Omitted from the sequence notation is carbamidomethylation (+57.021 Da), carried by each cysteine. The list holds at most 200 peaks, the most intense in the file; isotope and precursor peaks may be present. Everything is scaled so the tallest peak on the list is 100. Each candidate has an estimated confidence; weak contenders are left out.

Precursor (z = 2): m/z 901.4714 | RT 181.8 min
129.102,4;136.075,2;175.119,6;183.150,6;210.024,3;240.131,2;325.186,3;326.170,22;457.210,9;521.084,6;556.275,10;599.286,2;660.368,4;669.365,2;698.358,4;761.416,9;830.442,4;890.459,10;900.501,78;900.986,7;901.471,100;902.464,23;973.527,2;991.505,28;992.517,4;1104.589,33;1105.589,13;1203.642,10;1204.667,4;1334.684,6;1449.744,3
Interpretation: AAPLN(+0.98)MVITETGAATAAAK - almost certain, 98%
Elemental formula: C77H132N20O27S
Monoisotopic mass: 1800.9292 Da
Mass error: -0.5 ppm
Explained intensity: 64%
Backbone bonds with an ion: 10 of 18
Protein's organism: Pseudomonas putida
Neutral mass: 1800.928 Da
Stretches of unproven order: G12-K19
Fragment annotation: 129.102 = y1-H2O | 240.131 = b3 | 326.170 = int. PLN(+0.98) | 457.210 = int. PLN(+0.98)M | 599.286 = b6 | 660.368 = y8 | 669.365 = int. PLN(+0.98)MVI | 698.358 = b7 | 761.416 = y9 | 830.442 = y17(2+) | 890.459 = y10 | 901.471 = prec(2+) | 991.505 = y11 | 992.517 = y11+i | 1104.589 = y12 | 1105.589 = y12+i | 1203.642 = y13 | 1334.684 = y14 | 1449.744 = y15

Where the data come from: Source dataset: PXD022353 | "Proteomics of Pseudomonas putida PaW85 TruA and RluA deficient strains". organism=Pseudomonas putida KT2440. Conditions of this sample: strain: PaW85 (KT2440 isogenic); material: whole cells; genotype: wild type; medium: M9 glucose + casamino acids; time: mid-log phase. Digestion was done with trypsin. The data come from LTQ Orbitrap XL.